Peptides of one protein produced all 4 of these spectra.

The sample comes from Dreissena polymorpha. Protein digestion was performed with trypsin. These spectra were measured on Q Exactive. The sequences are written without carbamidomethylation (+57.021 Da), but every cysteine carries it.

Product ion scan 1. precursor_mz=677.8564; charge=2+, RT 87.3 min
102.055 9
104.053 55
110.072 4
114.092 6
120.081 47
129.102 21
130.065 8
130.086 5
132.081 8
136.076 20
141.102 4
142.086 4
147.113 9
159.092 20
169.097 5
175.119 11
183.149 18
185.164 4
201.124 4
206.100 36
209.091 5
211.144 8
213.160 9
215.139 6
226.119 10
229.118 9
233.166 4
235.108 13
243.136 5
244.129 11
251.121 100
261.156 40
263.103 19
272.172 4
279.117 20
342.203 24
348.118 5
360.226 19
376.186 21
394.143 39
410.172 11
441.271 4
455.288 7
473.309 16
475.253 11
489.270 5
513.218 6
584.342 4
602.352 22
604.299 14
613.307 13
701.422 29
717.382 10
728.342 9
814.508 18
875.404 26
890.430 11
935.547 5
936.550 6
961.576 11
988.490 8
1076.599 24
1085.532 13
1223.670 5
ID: MFDFLVELVNK - secure, 99%
Peak assignments: 102.055 immonium E | 104.053 immonium M | 120.081 immonium F | 129.102 y1-18 | 130.086 y1-17 | 147.113 y1 | 185.164 internal LV-28 | 201.124 internal VE-28 | 213.160 internal LV | 215.139 internal EL-28 | 229.118 internal VE | 235.108 internal FD-28 | 243.136 internal EL | 244.129 y2-17 | 251.121 a2 | 261.156 y2 | 263.103 internal FD | 279.117 b2 | 342.203 internal LVE | 360.226 y3 | 376.186 internal DFL | 394.143 b3 | 410.172 internal FDF | 441.271 internal VELV | 455.288 internal LVEL | 473.309 y4 | 475.253 internal DFLV | 489.270 internal FLVE | 584.342 y5-18 | 602.352 y5 | 701.422 y6 | 814.508 y7 | 961.576 y8 | 1076.599 y9 | 1223.670 y10

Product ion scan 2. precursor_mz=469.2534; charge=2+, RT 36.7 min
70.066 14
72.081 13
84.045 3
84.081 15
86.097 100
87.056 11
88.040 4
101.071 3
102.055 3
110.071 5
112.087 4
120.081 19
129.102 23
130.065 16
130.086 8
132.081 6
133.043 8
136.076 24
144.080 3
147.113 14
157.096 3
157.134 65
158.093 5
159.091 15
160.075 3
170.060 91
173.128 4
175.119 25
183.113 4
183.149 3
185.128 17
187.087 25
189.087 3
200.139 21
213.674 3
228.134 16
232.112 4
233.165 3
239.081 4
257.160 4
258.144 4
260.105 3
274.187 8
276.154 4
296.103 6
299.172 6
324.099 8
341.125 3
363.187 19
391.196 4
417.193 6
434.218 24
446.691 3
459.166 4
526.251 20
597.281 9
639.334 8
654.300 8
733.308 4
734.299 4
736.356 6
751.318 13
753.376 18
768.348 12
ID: ALNIYSEK - secure, 99%
Peak assignments: 84.045 immonium E-18 | 84.081 immonium K-17 | 86.097 immonium L/I | 87.056 immonium N | 102.055 immonium E | 129.102 y1-18 | 130.086 y1-17 | 136.076 immonium Y | 147.113 y1 | 157.134 a2 | 185.128 b2 | 258.144 y2-18 | 276.154 y2 | 299.172 b3 | 363.187 y3 | 391.196 internal NIY | 526.251 y4 | 639.334 y5 | 736.356 y6-17 | 753.376 y6

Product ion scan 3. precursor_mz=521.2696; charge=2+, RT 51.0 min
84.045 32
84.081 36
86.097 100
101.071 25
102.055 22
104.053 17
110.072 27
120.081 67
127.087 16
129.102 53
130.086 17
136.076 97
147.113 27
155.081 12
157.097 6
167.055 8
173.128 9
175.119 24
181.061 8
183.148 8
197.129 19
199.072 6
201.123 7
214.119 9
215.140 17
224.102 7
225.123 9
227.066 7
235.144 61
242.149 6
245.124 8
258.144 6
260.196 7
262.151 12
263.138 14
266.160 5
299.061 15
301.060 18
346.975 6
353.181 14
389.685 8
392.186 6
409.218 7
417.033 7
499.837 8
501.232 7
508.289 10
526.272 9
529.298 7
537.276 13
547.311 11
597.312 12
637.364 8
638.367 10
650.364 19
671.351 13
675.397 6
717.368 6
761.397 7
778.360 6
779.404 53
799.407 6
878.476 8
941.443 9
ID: YVEIQFSR - secure, 99%
Peak assignments: 84.045 immonium E-18 | 86.097 immonium L/I | 101.071 immonium Q | 102.055 immonium E | 120.081 immonium F | 136.076 immonium Y | 175.119 y1 | 235.144 a2 | 242.149 internal IQ | 245.124 b2-18 | 262.151 y2 | 263.138 b2 | 392.186 b3 | 409.218 y3 | 537.276 y4 | 650.364 y5 | 761.397 y6-18 | 779.404 y6 | 878.476 y7

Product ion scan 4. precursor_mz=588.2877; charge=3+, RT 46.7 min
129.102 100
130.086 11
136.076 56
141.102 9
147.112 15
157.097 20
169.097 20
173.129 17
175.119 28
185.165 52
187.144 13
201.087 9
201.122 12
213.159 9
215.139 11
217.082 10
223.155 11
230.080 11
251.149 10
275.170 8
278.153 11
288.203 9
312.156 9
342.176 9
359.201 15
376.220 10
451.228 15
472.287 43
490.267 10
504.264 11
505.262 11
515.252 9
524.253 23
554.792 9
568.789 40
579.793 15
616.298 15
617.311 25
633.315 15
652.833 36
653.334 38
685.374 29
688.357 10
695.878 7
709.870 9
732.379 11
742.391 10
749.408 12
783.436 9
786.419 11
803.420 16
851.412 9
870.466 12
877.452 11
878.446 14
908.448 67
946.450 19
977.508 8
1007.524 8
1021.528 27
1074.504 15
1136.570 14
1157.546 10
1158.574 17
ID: LVDTLM(ox)QCTPHYIR - probable, 90%
Peak assignments: 136.076 immonium Y | 175.119 y1 | 185.165 a2 | 213.159 b2 | 288.203 y2 | 685.374 y5 | 786.419 y6 | 946.450 y7 | 1074.504 y8 | 1157.546 b10-18

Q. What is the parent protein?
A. Uncharacterized protein (DPMN_114026, A0A9D4KJ51).

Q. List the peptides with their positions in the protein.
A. ALNIYSEK (41-48), YVEIQFSR (150-157), MFDFLVELVNK (340-350), LVDTLMQCTPHYIR (548-561).

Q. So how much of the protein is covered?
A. 41 of 1085 residues covered (4%).